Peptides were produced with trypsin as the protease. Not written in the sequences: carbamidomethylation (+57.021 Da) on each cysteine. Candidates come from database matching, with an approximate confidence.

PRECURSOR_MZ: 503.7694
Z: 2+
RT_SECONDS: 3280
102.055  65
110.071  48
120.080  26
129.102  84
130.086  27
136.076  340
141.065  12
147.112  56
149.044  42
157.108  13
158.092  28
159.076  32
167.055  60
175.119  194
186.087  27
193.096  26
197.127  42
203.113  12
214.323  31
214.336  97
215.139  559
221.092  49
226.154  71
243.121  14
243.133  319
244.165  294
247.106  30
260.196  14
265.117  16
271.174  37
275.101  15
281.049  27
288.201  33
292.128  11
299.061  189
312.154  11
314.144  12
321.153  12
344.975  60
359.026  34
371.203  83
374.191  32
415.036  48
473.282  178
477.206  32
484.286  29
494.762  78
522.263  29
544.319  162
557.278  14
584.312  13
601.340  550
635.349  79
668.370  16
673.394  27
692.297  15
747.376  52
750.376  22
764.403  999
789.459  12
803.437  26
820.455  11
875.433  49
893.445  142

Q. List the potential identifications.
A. LEYGAGQIR - very strong

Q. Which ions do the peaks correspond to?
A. 175.119 [y1] | 288.201 [y2] | 473.282 [y4] | 544.319 [y5] | 601.340 [y6] | 764.403 [y7] | 893.445 [y8] | 243.133 [b2] | 157.108 [y1-H2O] | 158.092 [y1-NH3] | 271.174 [y2-NH3] | 584.312 [y6-NH3] | 747.376 [y7-NH3] | 374.191 [y7-NH3++] | 875.433 [y8-H2O] | 215.139 [a2] | 494.762 [parent-H2O++] | 186.087 [int(GQ)] | 193.096 [int(YG-CO)] | 221.092 [int(YG)] | 292.128 [int(YGA)] | 314.144 [int(GAGQ)] | 102.055 [imm(E)] | 136.076 [imm(Y)]